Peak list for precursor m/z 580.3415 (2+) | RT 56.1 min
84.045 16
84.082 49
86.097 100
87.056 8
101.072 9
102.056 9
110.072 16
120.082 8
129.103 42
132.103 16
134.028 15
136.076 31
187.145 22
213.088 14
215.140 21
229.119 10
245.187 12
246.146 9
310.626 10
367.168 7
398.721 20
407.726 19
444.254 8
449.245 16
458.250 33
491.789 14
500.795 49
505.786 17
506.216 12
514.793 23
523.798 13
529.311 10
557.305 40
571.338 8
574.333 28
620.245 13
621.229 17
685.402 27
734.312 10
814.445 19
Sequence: RESALKETLL
Estimated confidence: 0.99
Elemental formula: C50H90N14O17
Theoretical neutral mass: 1158.6608 Da
Precursor error: +6.6 ppm
Matched intensity: 58%
Bonds covered: 5 of 9
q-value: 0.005
From protein: Bromodomain adjacent to zinc finger domain protein 1A (BAZ1A, Q9NRL2)
Residues: 914-923
Neutral mass: 1158.668 Da
Labelled peaks:
* 84.05 = E-H2O immonium
* 84.08 = K-NH3 immonium
* 86.10 = L/I immonium
* 102.06 = E immonium
* 132.10 = y1
* 187.15 = internal TL-CO
* 215.14 = internal TL
* 245.19 = y2
* 398.72 = b7-H2O^2
* 407.73 = b7^2
* 449.25 = b8-H2O^2
* 458.25 = b8^2
* 505.79 = b9-H2O^2
* 514.79 = b9^2
* 529.31 = a5
* 557.31 = b5
* 571.34 = parent-H2O^2
* 685.40 = b6
* 814.45 = b7

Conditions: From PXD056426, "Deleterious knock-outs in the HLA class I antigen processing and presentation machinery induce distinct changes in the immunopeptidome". Taxonomy: Homo sapiens. Protease treatment was omitted before the peptides were measured. Spectra from Q Exactive HF, fragmentation method HCD.